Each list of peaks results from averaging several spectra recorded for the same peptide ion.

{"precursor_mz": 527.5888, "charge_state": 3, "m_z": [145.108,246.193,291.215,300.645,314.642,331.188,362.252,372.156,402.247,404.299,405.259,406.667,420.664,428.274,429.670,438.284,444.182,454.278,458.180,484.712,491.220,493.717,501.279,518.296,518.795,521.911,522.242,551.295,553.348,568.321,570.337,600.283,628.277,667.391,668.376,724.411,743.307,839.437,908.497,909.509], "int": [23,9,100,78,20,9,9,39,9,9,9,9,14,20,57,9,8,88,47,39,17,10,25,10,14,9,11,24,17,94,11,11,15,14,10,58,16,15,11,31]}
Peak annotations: intact tag = 145.11, y1 = 291.22, b3++ = 314.64, b1 = 331.19, b4++ = 372.16, b5-NH3++ = 420.66, y2 = 454.28, b2 = 491.22, parent-NH3+++ = 521.91, parent-NH3+++ iso1 = 522.24, y3-NH3 = 551.30, y3 = 568.32, a3 = 600.28, b3 = 628.28, y4 = 667.39, y5 = 724.41, b4 = 743.31
ID: (itraq4)-WC(cam)HDNGVNYK(itraq4)
Match confidence: 0.99
Modifications: an iTRAQ 4-plex tag on the N-terminus, carbamidomethylation on C2 and an iTRAQ 4-plex tag on K10
Monoisotopic mass: 1579.7445 Da
Share of listed intensity explained: 55%
Order taken from the database: none

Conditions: Sample origin: Plasmodium falciparum. Fragmentation by HCD.